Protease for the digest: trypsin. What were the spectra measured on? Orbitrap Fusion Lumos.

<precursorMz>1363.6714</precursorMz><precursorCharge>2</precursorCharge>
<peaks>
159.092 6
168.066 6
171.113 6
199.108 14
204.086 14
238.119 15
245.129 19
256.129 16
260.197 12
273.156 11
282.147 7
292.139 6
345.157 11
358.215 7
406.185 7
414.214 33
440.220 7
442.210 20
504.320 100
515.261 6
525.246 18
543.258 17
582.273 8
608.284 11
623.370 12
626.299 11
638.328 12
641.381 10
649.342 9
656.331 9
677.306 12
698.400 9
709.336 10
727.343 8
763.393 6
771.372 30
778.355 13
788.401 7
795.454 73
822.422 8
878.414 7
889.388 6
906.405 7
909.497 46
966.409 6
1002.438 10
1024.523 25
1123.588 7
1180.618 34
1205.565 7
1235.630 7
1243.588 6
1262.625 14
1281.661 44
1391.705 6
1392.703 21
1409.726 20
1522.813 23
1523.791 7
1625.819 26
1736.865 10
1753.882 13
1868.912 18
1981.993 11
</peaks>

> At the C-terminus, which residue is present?
The residue is lysine (K).

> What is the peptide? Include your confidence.
TTPTGWTLDQCIQTGVDNPGHPFIK
Match confidence: near certain, 99%
Alternatives: none close

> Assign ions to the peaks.
- y2, 260.197
- y4, 504.320
- y5, 641.381
- y6, 698.400
- y7, 795.454
- y8, 909.497
- y9, 1024.523
- y10, 1123.588
- y11, 1180.618
- y12, 1281.661
- y13, 1409.726
- y14, 1522.813
- y15, 1625.819
- y16, 1753.882
- y17, 1868.912
- y18, 1981.993
- y23^2, 1262.625
- y13-H2O, 1391.705
- y13-NH3, 1392.703
- y16-NH3, 1736.865
- b3-H2O, 282.147
- b5-H2O, 440.220
- b6-H2O, 626.299
- b7-H2O, 727.343
- int. TP-CO, 171.113
- int. TP, 199.108
- int. PTG-H2O, 238.119
- int. PF, 245.129
- int. PTG, 256.129
- int. TGW, 345.157
- int. PFI, 358.215
- int. NPGH, 406.185
- int. PTGW, 442.210
- int. PTGWT, 543.258
- imm(W), 159.092

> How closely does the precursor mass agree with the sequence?
theoretical_mz=1363.6658; error=+4.1 ppm.

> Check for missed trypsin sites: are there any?
Count: 0.